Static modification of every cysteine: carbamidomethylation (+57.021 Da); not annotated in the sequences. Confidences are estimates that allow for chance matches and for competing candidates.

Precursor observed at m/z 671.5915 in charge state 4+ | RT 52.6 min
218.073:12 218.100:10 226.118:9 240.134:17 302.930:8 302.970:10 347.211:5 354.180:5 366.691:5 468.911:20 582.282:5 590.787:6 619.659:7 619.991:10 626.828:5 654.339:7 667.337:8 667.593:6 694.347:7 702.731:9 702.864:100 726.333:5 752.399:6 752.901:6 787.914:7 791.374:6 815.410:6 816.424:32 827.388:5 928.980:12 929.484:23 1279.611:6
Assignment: (pyro)-QKNDEKTPQGAVPAYLLDREGQSR
ID confidence: strong, 90%
Not ruled out: nothing close
Molecular formula: C114H183N35O40
Intensity explained: 82%
Backbone bonds with an ion: 10 of 23
Species: Homo sapiens
Residues the ladder does not order: Q1-K2, D4-K6, P8-Q9, A14-D18, R19-R24
Fragment annotation:
ion	m/z
y12++	702.864
y15++	816.424
y17++ 13C	929.484
y12+++	468.911
b2+	240.134
y17++	928.980
y17+++ 13C	619.991
int PQ	226.118
parent-NH3++++	667.337
y12-NH3++	694.347
y14++	787.914
y11++	654.339
y17+++	619.659
y13++ 13C	752.901
parent-NH3++++ 13C	667.593
b12+	1279.611
b11++	590.787
y13++	752.399
y22+++	815.410
b6+	726.333
y6++	366.691
b7+	827.388
b3+	354.180

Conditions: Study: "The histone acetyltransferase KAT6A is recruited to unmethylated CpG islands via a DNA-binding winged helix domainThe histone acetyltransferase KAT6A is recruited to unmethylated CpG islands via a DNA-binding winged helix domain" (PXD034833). Biological source: Homo sapiens. Experimental condition: strain: HEK293; material: cells; extract: FLAG immunoprecipitation. The protease used was trypsin. The instrument was Q Exactive HF, and the fragmentation method was HCD.